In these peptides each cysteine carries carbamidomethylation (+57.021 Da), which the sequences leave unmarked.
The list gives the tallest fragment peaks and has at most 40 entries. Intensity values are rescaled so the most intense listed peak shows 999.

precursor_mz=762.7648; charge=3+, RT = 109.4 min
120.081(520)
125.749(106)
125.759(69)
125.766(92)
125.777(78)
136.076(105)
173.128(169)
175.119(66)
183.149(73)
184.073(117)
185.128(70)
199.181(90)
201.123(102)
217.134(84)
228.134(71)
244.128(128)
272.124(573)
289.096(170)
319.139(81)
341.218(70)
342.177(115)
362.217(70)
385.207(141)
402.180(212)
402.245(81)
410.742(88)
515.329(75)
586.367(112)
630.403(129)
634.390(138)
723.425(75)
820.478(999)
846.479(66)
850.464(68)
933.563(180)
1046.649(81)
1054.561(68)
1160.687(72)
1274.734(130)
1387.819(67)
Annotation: 175.119 = y1 | 185.128 = int. AI | 228.134 = int. LN | 244.128 = a3 | 272.124 = b3 | 289.096 = int. CQ | 341.218 = int. LLN | 342.177 = int. LNN | 362.217 = y6++ | 385.207 = b4 | 402.180 = int. LCQ | 402.245 = y3 | 410.742 = y7++ | 515.329 = y4 | 586.367 = y5 | 723.425 = y6 | 820.478 = y7 | 933.563 = y8 | 1046.649 = y9 | 1160.687 = y10 | 1274.734 = y11 | 1387.819 = y12
Putative peptide: DGVLLCQLLNNLLPHAINLR
Confidence in the match: 99%
Other contenders: none
Mods: only the fixed ones; Chemical formula: C101H172N30O28S; Theoretical neutral mass: 2285.2678 Da; Explained intensity: 63%; Protein: Proto-oncogene vav (VAV1, P15498); Protein positions: 39-58; Neutral mass: 2285.273 Da

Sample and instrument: The biological source of the sample is Homo sapiens. Experimental condition: material: Burkitt lymphoma cells; extract: whole proteome; method: Q Exactive LC-MS/MS. The proteins had been digested by trypsin. MS/MS fragmentation: HCD.